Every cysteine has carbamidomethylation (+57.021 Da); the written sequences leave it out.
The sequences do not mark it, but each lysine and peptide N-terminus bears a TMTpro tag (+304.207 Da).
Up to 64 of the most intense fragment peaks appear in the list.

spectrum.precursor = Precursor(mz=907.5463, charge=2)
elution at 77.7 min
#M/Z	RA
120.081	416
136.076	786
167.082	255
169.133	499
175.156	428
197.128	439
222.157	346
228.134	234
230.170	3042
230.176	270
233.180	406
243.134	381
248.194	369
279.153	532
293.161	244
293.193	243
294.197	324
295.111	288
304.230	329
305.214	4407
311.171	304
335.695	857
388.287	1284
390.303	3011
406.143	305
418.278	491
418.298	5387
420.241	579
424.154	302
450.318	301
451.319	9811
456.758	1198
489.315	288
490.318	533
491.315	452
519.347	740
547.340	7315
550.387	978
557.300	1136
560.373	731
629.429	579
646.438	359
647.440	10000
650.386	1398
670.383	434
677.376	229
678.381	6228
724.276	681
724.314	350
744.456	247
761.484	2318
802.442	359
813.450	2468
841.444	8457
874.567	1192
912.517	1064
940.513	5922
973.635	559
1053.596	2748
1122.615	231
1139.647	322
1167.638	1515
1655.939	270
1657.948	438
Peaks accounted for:
451.319: y1 +K
550.387: y2 +V
647.440: y3 +P
761.484: y4 +N
874.567: y5 +L
973.635: y6 +V
418.298: b1 +L
547.340: b2 +E
678.381: b3 +M
841.444: b4 +Y
940.513: b5 +V
1053.596: b6 +L
1167.638: b7 +N
629.429: y3-H2O
744.456: y4-NH3
390.303: a1
519.347: a2
650.386: a3
813.450: a4
912.517: a5
1139.647: a7
169.133: internal-PV-CO
197.128: internal-PV
228.134: internal-LN
295.111: internal-MY
311.171: internal-NPV
406.143: internal-EMY-H2O
424.154: internal-EMY
136.076: Y immonium
305.214: cleaved tag
Top hit: LEMYVLNPVK, 0.90
Formula: C72[13C]14H142N14[15N]4O21S
Calculated monoisotopic mass: 1813.0669 Da
Precursor error: +6.2 ppm
Backbone bonds with an ion: 9 of 9
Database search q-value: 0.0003
Taxon: Rattus norvegicus
Measured neutral mass: 1813.078 Da
Stretches of unproven order: none

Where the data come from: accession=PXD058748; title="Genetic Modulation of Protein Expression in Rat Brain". The sample is from Rattus norvegicus. The sample: material: whole brain. Proteins were subjected to digestion with trypsin. The instrument was Orbitrap Fusion, and the fragmentation method was HCD.